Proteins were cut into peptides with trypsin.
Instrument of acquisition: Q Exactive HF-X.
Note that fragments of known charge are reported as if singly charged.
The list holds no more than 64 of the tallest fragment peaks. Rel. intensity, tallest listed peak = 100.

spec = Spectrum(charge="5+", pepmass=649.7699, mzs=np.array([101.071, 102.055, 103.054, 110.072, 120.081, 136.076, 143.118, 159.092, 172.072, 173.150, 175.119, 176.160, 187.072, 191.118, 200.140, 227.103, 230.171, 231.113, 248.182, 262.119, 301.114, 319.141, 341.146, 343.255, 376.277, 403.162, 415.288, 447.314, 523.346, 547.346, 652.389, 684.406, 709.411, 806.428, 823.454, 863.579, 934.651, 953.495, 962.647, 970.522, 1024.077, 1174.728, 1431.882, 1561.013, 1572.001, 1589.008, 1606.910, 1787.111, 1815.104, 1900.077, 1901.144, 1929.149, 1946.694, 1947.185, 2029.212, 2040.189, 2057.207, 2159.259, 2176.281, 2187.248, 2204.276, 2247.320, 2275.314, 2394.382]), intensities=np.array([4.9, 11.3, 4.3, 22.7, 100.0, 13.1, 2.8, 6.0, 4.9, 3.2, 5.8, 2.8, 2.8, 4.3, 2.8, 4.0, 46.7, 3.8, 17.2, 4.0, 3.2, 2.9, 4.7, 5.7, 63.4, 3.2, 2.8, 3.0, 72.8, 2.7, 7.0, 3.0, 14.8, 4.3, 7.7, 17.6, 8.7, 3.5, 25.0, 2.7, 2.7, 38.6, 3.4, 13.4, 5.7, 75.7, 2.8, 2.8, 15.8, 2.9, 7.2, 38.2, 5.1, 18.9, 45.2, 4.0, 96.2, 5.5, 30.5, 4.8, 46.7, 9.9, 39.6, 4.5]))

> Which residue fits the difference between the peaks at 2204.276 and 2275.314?
Gap 71.038: alanine (A), residue mass 71.037.

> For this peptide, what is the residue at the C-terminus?
Lysine [K].

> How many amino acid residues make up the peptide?
Number of residues: 20.

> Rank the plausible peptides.
[+229.1629]-LYK[+229.1629]VPDGK[+229.1629]PENQFAFNGEFK[+229.1629]
Probability correct: 99%

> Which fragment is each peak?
{"101.071": "imm(Q)", "102.055": "imm(E)", "120.081": "imm(F)", "136.076": "imm(Y)", "172.072": "int NG", "187.072": "int GE", "227.103": "int PE", "230.171": "cleaved tag", "262.119": "int FN", "301.114": "int NGE", "319.141": "int FNG", "341.146": "int PEN", "343.255": "b1", "376.277": "y1", "415.288": "int GK[+229.1629]", "523.346": "y2", "652.389": "y3", "709.411": "y4", "806.428": "y5-17", "823.454": "y5", "863.579": "b3", "934.651": "a4", "953.495": "y6-17", "962.647": "b4", "970.522": "y6", "1174.728": "b6", "1561.013": "a8", "1589.008": "b8", "1787.111": "a10", "1815.104": "b10", "1901.144": "a11", "1929.149": "b11", "2029.212": "a12", "2040.189": "b12-17", "2057.207": "b12", "2176.281": "a13", "2187.248": "b13-17", "2204.276": "b13", "2247.320": "a14", "2275.314": "b14"}

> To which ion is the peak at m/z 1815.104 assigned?
mz=1815.104; ion=b10; description=the first 10 residues (LYKVPDGKPE), charge 1+

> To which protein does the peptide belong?
Inorganic pyrophosphatase 2, mitochondrial (PPA2, Q9H2U2), residues 240 to 259.